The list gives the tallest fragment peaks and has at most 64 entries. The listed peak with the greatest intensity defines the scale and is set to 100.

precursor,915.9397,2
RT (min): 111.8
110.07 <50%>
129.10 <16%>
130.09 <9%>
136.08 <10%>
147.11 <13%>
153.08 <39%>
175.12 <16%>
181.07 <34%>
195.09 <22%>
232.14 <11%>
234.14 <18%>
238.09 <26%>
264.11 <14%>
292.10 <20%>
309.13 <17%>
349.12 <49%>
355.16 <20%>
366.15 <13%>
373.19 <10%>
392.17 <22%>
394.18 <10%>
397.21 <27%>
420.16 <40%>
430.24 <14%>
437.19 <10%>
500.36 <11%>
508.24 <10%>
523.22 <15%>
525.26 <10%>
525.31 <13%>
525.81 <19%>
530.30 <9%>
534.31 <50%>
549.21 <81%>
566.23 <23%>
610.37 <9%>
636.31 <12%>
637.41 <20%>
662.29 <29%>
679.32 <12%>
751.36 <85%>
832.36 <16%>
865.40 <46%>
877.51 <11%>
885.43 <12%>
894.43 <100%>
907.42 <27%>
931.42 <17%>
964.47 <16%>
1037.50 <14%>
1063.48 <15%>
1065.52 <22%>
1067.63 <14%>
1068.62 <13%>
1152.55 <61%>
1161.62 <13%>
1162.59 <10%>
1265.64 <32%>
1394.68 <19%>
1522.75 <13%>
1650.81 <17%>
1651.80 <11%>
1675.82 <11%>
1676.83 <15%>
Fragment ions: y1 +K = 147.11, y2 +S = 234.14, y3 +Y = 397.21, y4 +Q = 525.26, y6 +PE = 751.36, y7 +N = 865.40, y8 +V = 964.47, y9 +T = 1065.52, y10 +S = 1152.55, y11 +I = 1265.64, y12 +E = 1394.68, y14 +GA = 1522.75, b1 +[+43.0058]-H = 181.07, b2 +G = 238.09, b3 +A = 309.13, b4 +G = 366.15, b5 +A = 437.19, b6 +E = 566.23, b7 +I = 679.32, y1-H2O = 129.10, y1-NH3 = 130.09, y4-NH3 = 508.24, b11-NH3 = 1063.48, a1 = 153.08, prec-NH3²⁺ = 907.42, PEQ internal = 355.16, Imm-H = 110.07, Imm-Y = 136.08
Proposed peptide: [+43.0058]-HGAGAEISTVNPEQYSK
Estimated probability: 99%
Formula: C77H119N23O29
Calculated mass: 1829.8544 Da
Bond coverage: 15 of 16
Measured neutral mass: 1829.865 Da

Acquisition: The sample originates from Homo sapiens. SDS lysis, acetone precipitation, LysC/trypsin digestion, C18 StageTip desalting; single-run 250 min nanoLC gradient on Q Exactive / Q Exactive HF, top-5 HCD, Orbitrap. The sample: material: cell line; strain: KURAMOCHI. Protein digestion was performed with trypsin. Precursors were fragmented using HCD.